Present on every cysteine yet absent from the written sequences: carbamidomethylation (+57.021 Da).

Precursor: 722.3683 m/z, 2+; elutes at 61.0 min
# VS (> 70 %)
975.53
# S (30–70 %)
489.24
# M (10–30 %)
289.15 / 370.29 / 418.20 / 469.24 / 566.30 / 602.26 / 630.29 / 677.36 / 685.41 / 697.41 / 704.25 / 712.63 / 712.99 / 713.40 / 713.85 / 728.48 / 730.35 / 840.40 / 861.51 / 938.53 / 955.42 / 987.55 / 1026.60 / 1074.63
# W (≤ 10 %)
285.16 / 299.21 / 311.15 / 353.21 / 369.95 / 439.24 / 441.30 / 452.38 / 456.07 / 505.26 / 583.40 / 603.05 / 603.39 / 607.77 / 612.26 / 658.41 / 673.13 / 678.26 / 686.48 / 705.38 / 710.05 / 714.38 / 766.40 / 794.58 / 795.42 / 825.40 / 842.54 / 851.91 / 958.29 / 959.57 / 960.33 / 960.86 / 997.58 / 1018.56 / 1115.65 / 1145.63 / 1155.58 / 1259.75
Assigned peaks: 289.15 [y2]; 418.20 [y3]; 489.24 [y4]; 602.26 [y5]; 730.35 [y6]; 861.51 [y7]; 975.53 [y8]; 1074.63 [y9]; 1145.63 [y10]; 1259.75 [y11]; 630.29 [y11^2]; 299.21 [b3]; 370.29 [b4]; 469.24 [b5]; 583.40 [b6]; 842.54 [b8]; 955.42 [b9]; 1026.60 [b10]; 1155.58 [b11]; 353.21 [b4-NH3]; 452.38 [b5-NH3]; 566.30 [b6-NH3]; 697.41 [b7-NH3]; 825.40 [b8-NH3]; 938.53 [b9-NH3]; 441.30 [a5]
Best match: LANAVNMQIAENR, very high
Elemental formula: C59H102N20O20S
Monoisotopic mass: 1442.7300 Da
Precursor error: -5.5 ppm
Cleavages seen: 10 of 12
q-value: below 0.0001
From protein: Uncharacterized protein (AB1Y20_016079, A0AB34JW72)
Residues: 104-116
Organism: Prymnesium parvum

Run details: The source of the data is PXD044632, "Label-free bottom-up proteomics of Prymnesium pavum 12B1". The sample comes from Prymnesium parvum. Conditions of this sample: strain: 12B1; material: lyophilized cell pellet; extract: tryptic peptides (urea/SDS lysate). enzyme=trypsin. Instrument: Orbitrap Fusion (fragmentation by CID). Fragment masses are of low resolution, good to about 0.5 m/z.